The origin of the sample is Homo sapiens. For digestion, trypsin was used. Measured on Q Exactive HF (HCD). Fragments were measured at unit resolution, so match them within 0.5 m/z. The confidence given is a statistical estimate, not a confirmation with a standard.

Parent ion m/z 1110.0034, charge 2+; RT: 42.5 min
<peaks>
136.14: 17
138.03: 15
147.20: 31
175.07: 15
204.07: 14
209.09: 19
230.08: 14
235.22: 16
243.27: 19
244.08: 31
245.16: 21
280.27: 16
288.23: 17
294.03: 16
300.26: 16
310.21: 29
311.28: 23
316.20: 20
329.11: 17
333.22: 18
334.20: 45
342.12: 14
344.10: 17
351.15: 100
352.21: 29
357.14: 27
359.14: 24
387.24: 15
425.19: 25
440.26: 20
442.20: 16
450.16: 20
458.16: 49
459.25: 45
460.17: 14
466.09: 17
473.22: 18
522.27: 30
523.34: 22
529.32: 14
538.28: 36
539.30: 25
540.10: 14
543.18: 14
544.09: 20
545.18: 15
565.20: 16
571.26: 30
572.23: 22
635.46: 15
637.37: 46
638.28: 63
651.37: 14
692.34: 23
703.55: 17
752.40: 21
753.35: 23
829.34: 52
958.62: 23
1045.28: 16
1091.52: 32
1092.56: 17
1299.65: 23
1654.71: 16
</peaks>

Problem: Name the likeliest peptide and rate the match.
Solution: VNHVDPEEEIVEHGAMEER
Reliability: 99%

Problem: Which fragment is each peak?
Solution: y1 175.07 | b3-H2O 333.22 | b3-NH3 334.20 | b3 351.15 | b3 iso1 352.21 | b4 450.16 | y9²⁺ 529.32 | b5 565.20 | y5 635.46 | y6 692.34 | y7 829.34 | y8 or b17²⁺ 958.62 | y11 1299.65 | y14 1654.71

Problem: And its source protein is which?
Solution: Sperm-associated antigen 5 (SPAG5, Q96R06), residues 260 to 278.